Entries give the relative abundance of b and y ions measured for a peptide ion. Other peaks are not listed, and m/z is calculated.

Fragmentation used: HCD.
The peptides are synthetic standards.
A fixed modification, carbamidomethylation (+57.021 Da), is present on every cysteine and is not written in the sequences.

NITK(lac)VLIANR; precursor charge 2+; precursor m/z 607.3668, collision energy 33
175.119  98 "y1"
228.134  216 "b2"
289.162  65 "y2"
329.182  67 "b3"
360.199  228 "y3"
443.279  13 "y7(2+)"
473.283  244 "y4"
493.803  39 "y8(2+)"
529.298  39 "b4"
586.367  515 "y5"
628.366  51 "b5"
685.436  623 "y6"
741.451  16 "b6"
885.552  379 "y7"
925.572  35 "b8"
986.599  1000 "y8"

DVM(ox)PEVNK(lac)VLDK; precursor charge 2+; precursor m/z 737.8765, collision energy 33
147.113  116 "y1"
215.103  436 "b2"
262.140  103 "y2"
362.138  226 "b3"
375.224  127 "y3"
474.292  85 "y4"
557.311  146 "y9(2+)"
630.829  101 "y10(2+)"
674.408  61 "y5"
788.451  193 "y6"
887.520  177 "y7"
1016.562  93 "y8"
1113.615  1000 "y9"
1260.650  28 "y10"

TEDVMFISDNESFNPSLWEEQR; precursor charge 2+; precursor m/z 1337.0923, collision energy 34
175.119  776 "y1"
303.178  515 "y2"
346.124  757 "b3"
445.193  453 "b4"
561.263  654 "y4"
747.342  680 "y5"
1044.511  1000 "y8"
1158.554  506 "y9"

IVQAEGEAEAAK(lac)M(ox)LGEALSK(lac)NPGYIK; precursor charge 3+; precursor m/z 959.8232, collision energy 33
147.113  296 "y1"
213.160  122 "b2"
260.197  274 "y2"
341.218  312 "b3"
412.255  117 "b4"
577.334  1000 "y5"
691.377  288 "y6"
798.399  145 "b8"
891.493  256 "y7"
978.525  634 "y8"
998.479  149 "b10"
1069.516  213 "b11"
1091.609  270 "y9"
1162.647  231 "y10"
1269.632  167 "b12"
1348.711  321 "y12"

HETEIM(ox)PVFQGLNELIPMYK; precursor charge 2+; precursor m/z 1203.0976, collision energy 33
147.113  379 "y1"
267.109  568 "b2"
310.176  566 "y2"
368.156  116 "b3"
441.217  118 "y3"
497.199  223 "b4"
538.269  1000 "y4"
610.283  347 "b5"
651.353  189 "y5"
757.319  199 "b6"

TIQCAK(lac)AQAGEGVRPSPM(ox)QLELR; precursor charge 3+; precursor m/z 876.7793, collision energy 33
175.119  216 "y1"
215.139  291 "b2"
288.203  325 "y2"
343.198  260 "b3"
621.835  58 "y10(2+)"
699.880  164 "y12(2+)"
792.912  359 "y14(2+)"
828.430  373 "y15(2+)"
892.460  510 "y16(2+)"
912.457  100 "b17(2+)"
927.978  1000 "y17(2+)"
1028.036  558 "y18(2+)"
1063.555  513 "y19(2+)"
1086.561  115 "y9"
1171.067  490 "b21(2+)"
1227.609  136 "b22(2+)"

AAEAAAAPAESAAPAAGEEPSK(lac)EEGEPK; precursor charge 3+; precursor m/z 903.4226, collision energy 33
143.081  73 "b2"
147.113  147 "y1"
272.124  162 "b3"
343.161  761 "b4"
414.198  1000 "b5"
485.235  705 "b6"
556.273  259 "b7"

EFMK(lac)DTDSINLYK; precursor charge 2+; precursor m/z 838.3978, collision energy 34
147.113  397 "y1"
277.118  761 "b2"
310.176  632 "y2"
369.213  35 "y6(2+)"
423.260  271 "y3"
537.303  578 "y4"
608.275  23 "b4"
650.387  136 "y5"
737.419  300 "y6"
852.446  212 "y7"
953.494  475 "y8"
1068.521  1000 "y9"
1268.637  447 "y10"
1399.677  166 "y11"

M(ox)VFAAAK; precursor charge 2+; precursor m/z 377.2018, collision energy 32
147.113  682 "y1"
180.616  2 "y4(2+)"
218.150  330 "y2"
247.111  170 "b2"
254.150  78 "y5(2+)"
289.187  326 "y3"
303.684  21 "y6(2+)"
360.224  514 "y4"
394.180  120 "b3"
465.217  34 "b4"
507.293  1000 "y5"
536.254  34 "b5"
606.361  203 "y6"
607.291  18 "b6"

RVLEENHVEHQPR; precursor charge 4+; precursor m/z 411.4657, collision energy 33
175.119  525 "y1"
256.177  276 "b2"
269.148  108 "y4(2+)"
272.172  1000 "y2"
369.261  435 "b3"
383.204  314 "y6(2+)"
400.230  322 "y3"
439.728  336 "b7(2+)"
451.733  104 "y7(2+)"
498.303  316 "b4"
537.289  140 "y4"
553.783  143 "b9(2+)"
627.346  237 "b5"
666.332  255 "y5"
741.389  517 "b6"
765.400  155 "y6"

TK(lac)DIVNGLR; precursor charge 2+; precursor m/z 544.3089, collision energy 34
175.119  206 "y1"
288.203  22 "y2"
302.171  161 "b2"
345.224  52 "y3"
417.198  199 "b3"
459.267  170 "y4"
493.785  21 "y8(2+)"
530.282  33 "b4"
558.336  268 "y5"
671.420  269 "y6"
786.447  1000 "y7"
986.563  80 "y8"

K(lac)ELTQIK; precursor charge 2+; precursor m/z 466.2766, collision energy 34
147.113  868 "y1"
260.197  270 "y2"
330.166  563 "b2"
388.255  199 "y3"
443.250  224 "b3"
489.303  419 "y4"
602.387  1000 "y5"